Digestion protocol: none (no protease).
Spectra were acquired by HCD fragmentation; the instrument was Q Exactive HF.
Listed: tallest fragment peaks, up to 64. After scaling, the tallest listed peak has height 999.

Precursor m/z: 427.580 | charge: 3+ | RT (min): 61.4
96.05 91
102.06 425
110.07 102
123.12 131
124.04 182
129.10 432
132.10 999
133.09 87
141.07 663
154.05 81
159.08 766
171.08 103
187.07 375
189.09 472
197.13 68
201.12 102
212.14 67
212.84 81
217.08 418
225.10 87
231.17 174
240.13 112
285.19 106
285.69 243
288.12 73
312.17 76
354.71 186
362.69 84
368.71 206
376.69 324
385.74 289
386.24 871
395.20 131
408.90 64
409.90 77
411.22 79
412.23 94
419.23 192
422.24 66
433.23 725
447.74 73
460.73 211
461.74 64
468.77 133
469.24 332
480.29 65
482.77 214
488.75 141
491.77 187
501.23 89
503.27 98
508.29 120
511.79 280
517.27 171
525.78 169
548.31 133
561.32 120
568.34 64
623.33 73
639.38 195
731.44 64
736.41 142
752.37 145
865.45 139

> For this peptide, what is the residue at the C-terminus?
The residue is leucine or isoleucine (L/I).

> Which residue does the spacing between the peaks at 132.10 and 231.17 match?
Spacing 99.07 -> valine (V), residue mass 99.07.

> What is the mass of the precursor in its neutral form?
1279.718 Da, calculated as (m/z − 1.00728) × 3.

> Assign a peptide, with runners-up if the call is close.
1. KEQDKPPNLVL - 0.99

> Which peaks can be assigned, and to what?
102.06	imm. E
132.10	y1
231.17	y2
240.13	b2-H2O
460.73	b8-NH3++
469.24	b8++
501.23	b4
517.27	b9-NH3++
525.78	b9++

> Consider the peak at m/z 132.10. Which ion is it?
The peak at m/z 132.10 belongs to y1, i.e. the last residue (L), charge 1+.